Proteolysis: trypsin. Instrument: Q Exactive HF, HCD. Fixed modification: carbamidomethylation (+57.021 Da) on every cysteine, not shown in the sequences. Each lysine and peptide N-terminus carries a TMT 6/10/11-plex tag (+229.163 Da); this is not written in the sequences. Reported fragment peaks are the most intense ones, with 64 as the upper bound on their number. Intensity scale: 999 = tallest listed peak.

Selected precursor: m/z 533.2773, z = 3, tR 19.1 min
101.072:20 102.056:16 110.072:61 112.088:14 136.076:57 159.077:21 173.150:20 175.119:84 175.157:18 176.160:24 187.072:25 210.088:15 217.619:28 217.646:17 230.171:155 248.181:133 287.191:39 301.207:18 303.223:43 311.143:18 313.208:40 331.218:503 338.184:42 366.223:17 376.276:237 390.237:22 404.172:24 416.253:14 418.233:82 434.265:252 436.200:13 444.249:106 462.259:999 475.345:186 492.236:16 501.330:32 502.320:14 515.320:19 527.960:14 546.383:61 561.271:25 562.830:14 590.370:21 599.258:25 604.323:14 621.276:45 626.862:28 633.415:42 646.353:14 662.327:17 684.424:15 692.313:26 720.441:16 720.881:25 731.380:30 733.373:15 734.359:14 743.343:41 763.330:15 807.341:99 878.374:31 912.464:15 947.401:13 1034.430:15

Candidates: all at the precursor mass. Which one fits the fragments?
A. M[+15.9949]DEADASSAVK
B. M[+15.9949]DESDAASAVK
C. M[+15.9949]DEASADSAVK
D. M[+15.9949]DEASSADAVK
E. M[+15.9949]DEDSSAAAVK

A, that is, M[+15.9949]DEADASSAVK. Series b and y, matched ions: 10 for A, 6 for B, 7 for C, 6 for D and 5 for E.

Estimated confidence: 99%
Peak labels: imm(E) 102.056 | cleaved tag 230.171 | y1+ 376.276 | y2+ 475.345 | b2+ 492.236 | y3+ 546.383 | b3+ 621.276 | y4+ 633.415 | b4+ 692.313 | y5+ 720.441 | b5-CH4SO+ 743.343 | b5+ 807.341 | b6+ 878.374 | b7-H2O+ 947.401 | b8-H2O+ 1034.430